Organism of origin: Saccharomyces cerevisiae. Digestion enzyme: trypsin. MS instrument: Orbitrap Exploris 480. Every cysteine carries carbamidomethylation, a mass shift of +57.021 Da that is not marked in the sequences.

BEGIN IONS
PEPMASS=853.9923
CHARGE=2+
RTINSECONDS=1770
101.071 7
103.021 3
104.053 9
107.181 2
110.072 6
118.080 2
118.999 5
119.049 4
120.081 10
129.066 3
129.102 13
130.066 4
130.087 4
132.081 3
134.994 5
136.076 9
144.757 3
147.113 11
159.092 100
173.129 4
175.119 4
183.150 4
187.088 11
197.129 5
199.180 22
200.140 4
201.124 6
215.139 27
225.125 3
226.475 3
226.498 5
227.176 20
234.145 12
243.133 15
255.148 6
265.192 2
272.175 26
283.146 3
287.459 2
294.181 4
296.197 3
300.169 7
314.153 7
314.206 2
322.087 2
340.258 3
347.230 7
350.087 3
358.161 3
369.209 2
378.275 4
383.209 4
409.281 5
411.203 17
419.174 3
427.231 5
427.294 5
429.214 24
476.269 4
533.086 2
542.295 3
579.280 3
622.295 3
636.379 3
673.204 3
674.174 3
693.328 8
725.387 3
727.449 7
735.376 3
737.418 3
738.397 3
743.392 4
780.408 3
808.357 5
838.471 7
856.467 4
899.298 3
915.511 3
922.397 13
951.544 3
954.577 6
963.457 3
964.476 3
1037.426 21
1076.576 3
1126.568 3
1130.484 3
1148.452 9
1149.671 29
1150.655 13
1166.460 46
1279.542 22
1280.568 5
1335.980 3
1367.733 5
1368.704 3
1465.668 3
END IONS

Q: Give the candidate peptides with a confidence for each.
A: LILSMPTLTTTQIFK
Confidence: 0.99

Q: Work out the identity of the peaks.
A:
ion	m/z
immonium Q	101.071
immonium M	104.053
immonium F	120.081
y1-18	129.102
y1-17	130.087
y1	147.113
a2	199.180
b2	227.176
y2	294.181
b3	340.258
b4-18	409.281
b4	427.294
y5	636.379
y6	737.418
y7	838.471
y8	951.544
y10	1149.671
y12	1367.733

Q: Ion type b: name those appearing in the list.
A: b2, b3 and b4.

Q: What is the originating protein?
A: Protein DIA2 (DIA2, Q08496), residues 314 to 328.

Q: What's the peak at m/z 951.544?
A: Ion y8 is the peak at m/z 951.544: the last 8 residues (LTTTQIFK), charge 1+.